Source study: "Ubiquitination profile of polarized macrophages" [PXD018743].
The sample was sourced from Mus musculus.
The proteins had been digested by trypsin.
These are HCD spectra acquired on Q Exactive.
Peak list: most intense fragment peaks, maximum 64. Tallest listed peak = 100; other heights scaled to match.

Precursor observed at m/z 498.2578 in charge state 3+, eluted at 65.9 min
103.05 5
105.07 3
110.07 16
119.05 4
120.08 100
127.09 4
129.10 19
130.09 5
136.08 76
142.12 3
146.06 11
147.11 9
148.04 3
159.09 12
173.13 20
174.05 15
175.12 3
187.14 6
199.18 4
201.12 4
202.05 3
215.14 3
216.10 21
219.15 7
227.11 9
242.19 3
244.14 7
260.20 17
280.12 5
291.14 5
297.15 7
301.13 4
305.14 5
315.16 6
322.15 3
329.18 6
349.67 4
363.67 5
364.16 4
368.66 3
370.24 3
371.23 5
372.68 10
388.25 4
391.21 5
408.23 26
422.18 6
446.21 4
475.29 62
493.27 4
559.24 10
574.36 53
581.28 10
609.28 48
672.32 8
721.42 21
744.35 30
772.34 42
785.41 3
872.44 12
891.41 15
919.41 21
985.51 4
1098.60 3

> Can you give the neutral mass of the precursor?
1491.752 Da = 3 × (m/z − 1.00728).

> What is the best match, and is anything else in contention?
SRFW[+31.9898]YFVSQLK
Estimated probability: 90%

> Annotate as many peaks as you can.
y1 147.11
y2 260.20
y3 388.25
y4 475.29
y5 574.36
y6 721.42
b2 244.14
b3 391.21
b4 609.28
b4++ 305.14
b5 772.34
b6 919.41
y1-H2O 129.10
y1-NH3 130.09
y2-H2O 242.19
y3-H2O 370.24
y3-NH3 371.23
b2-NH3 227.11
a4 581.28
a5 744.35
a6 891.41
internal-SQ 216.10
internal-VSQ-H2O 297.15
internal-VSQ 315.16
internal-SQL 329.18
immonium F 120.08
immonium Y 136.08
immonium W 159.09

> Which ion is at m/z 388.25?
Identity of m/z 388.25: y3 - the last 3 residues (QLK), charge 1+.

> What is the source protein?
Large ribosomal subunit protein eL20 (Rpl18a, P62717), residues 42 to 52.

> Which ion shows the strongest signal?
m/z 120.08 = immonium F; the immonium ion of phenylalanine.